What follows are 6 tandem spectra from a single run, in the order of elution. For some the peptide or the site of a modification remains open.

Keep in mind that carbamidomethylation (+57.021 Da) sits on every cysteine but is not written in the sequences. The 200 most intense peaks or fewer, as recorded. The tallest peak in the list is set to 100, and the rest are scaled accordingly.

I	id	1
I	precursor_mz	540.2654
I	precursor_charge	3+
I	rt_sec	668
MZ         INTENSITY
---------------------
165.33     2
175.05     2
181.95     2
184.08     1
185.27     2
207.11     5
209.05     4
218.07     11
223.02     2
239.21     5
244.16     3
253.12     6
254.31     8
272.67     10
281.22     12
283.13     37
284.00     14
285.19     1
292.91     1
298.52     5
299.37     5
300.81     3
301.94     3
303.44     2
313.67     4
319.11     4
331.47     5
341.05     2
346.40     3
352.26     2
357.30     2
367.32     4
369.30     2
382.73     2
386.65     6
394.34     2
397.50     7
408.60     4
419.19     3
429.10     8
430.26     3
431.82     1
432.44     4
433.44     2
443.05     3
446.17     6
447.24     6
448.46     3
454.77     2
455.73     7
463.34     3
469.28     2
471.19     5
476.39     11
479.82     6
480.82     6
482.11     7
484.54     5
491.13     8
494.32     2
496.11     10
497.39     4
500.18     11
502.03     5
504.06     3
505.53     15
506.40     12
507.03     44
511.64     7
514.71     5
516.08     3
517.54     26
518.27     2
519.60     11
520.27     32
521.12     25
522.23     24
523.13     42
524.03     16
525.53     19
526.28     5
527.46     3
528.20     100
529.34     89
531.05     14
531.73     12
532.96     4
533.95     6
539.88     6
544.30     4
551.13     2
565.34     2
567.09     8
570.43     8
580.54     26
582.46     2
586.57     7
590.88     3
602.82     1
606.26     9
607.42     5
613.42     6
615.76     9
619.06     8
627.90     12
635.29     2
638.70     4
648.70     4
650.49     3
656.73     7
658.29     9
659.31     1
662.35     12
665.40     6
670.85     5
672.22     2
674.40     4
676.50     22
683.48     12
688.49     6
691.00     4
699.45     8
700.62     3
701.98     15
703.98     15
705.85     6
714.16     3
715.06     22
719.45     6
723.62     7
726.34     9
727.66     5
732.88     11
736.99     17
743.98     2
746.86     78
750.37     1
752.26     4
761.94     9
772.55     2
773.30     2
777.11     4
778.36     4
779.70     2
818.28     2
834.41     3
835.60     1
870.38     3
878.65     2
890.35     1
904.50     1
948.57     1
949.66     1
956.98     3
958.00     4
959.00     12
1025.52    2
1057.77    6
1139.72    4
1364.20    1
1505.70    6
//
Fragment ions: nothing assigned
Leading candidate: not identified

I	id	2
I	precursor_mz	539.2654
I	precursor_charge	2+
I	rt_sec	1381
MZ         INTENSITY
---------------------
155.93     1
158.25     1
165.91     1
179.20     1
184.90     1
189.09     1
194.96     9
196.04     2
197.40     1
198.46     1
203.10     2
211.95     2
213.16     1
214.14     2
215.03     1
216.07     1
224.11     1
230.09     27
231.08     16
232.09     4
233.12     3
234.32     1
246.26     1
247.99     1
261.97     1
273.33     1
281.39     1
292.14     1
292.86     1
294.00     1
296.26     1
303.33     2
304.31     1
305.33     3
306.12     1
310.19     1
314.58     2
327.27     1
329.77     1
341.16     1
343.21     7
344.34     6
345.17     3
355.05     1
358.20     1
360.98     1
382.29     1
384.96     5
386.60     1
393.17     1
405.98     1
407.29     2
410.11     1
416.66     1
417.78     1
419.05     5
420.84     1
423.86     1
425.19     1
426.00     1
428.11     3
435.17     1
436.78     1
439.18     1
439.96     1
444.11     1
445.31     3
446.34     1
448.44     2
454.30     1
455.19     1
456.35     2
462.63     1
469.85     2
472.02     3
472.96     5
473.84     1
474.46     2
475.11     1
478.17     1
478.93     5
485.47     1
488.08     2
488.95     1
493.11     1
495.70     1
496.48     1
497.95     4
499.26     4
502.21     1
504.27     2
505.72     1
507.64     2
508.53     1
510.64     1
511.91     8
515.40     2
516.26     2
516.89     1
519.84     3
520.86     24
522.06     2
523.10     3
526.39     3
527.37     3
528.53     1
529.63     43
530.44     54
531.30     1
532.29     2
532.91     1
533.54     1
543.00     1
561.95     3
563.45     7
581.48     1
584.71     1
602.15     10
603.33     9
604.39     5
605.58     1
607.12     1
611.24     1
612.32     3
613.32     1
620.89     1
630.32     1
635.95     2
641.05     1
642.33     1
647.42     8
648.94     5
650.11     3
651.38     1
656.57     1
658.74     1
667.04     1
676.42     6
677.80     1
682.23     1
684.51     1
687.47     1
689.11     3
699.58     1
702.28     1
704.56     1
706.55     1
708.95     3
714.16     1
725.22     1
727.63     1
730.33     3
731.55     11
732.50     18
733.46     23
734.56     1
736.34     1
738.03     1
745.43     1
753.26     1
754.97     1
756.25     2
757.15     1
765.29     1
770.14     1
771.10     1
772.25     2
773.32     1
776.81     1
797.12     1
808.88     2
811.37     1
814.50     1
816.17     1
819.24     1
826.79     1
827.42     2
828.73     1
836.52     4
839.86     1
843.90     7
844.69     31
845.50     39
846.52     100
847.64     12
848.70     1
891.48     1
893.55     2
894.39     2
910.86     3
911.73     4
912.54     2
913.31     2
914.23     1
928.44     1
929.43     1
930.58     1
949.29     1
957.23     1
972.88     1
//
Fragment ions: nothing assigned
Leading candidate: no reliable match

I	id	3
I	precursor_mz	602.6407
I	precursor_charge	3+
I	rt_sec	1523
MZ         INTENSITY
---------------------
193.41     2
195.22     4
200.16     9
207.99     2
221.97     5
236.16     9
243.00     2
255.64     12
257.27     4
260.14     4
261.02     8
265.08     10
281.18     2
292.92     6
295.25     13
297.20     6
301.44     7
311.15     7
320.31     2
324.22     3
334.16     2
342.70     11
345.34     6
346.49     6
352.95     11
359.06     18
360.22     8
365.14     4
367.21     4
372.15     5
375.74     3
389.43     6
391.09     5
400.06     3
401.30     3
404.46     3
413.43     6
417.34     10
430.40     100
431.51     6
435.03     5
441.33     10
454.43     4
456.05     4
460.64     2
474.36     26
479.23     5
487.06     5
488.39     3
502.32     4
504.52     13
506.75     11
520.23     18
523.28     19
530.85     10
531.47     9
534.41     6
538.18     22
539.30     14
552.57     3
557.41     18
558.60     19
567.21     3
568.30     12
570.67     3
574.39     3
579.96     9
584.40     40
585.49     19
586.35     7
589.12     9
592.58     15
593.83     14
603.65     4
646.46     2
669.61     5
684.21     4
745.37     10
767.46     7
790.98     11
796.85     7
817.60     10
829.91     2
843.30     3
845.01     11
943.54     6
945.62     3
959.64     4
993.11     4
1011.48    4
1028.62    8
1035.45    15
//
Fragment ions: nothing assigned
Leading candidate: none found

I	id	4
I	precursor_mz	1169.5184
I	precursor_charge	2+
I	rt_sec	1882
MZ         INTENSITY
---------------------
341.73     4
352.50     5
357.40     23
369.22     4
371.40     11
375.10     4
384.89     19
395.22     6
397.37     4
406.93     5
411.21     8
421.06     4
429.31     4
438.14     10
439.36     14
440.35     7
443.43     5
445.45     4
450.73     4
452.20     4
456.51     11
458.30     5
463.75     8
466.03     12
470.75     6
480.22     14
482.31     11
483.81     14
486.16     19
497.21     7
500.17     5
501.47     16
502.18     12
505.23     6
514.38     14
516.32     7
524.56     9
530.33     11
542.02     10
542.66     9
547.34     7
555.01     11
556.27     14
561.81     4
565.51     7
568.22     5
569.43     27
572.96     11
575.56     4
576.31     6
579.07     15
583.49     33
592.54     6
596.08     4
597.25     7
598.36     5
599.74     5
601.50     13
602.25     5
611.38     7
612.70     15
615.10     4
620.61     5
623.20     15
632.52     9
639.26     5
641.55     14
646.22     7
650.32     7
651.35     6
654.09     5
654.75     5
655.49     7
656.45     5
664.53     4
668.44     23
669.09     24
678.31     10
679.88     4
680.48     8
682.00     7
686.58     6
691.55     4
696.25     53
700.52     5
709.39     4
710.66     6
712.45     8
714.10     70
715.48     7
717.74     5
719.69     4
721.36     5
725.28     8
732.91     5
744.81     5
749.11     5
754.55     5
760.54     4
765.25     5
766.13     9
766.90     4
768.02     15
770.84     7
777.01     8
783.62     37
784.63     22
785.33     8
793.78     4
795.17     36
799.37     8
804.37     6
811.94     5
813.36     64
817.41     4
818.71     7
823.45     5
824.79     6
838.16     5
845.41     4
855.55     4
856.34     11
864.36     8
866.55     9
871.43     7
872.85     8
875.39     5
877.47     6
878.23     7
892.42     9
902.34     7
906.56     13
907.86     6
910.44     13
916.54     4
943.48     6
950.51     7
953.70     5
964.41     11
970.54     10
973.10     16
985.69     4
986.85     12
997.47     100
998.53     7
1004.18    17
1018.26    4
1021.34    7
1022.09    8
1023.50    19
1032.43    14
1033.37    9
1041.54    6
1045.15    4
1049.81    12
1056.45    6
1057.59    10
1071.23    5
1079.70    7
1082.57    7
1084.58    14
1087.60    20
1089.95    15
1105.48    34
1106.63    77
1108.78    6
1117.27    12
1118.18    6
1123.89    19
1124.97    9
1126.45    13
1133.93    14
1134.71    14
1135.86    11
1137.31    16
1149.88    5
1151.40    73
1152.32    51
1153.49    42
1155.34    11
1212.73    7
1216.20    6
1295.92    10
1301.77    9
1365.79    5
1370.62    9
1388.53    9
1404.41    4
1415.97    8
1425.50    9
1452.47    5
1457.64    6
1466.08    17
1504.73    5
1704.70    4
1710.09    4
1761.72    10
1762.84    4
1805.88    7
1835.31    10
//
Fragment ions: nothing assigned
Leading candidate: no confident match

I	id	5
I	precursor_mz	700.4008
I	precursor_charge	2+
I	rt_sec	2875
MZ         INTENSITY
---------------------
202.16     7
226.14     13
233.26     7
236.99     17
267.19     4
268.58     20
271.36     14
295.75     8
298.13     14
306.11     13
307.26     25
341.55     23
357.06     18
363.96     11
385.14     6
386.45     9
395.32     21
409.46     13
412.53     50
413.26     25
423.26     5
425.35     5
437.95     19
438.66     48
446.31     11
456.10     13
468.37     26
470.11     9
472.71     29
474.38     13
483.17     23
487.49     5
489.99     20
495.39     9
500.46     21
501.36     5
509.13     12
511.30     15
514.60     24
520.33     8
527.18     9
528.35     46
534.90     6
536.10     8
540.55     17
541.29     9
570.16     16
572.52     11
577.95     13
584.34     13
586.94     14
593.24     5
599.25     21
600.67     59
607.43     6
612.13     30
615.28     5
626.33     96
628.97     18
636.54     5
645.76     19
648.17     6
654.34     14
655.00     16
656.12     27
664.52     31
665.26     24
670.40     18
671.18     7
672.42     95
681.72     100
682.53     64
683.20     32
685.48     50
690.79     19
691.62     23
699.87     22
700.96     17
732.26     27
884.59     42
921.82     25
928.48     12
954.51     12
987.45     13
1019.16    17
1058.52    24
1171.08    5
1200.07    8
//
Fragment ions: nothing assigned
Leading candidate: no reliable match

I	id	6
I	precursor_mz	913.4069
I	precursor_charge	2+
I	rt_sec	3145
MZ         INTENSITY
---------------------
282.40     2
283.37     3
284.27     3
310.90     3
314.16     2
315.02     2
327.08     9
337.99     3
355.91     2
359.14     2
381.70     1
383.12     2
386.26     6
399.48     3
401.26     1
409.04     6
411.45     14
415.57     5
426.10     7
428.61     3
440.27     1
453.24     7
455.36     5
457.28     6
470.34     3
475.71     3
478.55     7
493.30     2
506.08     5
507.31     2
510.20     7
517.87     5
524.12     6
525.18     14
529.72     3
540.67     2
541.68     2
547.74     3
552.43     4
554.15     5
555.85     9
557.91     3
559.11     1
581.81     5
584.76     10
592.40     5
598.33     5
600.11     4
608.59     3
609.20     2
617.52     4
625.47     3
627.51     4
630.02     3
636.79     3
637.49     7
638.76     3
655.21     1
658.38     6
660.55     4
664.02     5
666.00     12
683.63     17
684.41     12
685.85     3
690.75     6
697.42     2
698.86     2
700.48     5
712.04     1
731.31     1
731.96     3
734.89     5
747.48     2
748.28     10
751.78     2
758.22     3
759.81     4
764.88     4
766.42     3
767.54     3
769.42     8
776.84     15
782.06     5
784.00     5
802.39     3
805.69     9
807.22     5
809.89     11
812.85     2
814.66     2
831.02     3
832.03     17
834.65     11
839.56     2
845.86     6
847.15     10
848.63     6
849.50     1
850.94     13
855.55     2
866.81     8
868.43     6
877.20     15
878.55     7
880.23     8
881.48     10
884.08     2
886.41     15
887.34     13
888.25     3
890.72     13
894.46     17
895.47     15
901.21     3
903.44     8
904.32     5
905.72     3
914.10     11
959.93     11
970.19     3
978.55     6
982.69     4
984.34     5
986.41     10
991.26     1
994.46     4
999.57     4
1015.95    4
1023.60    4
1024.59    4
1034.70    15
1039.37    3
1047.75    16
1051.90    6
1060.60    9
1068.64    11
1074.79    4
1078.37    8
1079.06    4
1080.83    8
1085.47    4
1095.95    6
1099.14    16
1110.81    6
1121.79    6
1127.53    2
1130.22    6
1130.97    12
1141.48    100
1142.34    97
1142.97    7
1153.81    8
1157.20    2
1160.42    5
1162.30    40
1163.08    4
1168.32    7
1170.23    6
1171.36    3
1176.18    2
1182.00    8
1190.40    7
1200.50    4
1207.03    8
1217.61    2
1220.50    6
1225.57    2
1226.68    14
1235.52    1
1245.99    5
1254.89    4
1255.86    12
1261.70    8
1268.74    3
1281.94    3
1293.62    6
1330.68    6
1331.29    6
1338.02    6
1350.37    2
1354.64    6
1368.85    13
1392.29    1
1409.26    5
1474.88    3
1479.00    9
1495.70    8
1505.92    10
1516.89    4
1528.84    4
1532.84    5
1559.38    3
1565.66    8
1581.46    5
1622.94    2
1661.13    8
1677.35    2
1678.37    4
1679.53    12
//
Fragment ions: nothing assigned
Leading candidate: no confident match

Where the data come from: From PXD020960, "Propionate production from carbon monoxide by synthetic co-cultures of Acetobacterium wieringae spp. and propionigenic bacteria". The study's record names Acetobacterium wieringae and Anaerotignum neopropionicum DSM 3847. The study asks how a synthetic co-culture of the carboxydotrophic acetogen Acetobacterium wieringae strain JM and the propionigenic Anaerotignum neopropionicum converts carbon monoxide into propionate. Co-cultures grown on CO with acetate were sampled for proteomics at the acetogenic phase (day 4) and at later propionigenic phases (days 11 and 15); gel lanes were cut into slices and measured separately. Sample conditions: strain: Acetobacterium wieringae strain JM + Anaerotignum neopropionicum DSM 3847; material: cell pellet; treatment: carbon monoxide with 20 mM acetate; medium: basal medium with 1 mM formate, 0.1 g/L yeast extract, 20 mM acetate, CO/N2/CO2 (50:30:20) headspace; time: day 15; extract: SDS lysate, in-gel trypsin digest; fraction: gel slice 2. Protease used: trypsin. Measured on LTQ Orbitrap (CID). Fragment tolerance: 0.5 m/z.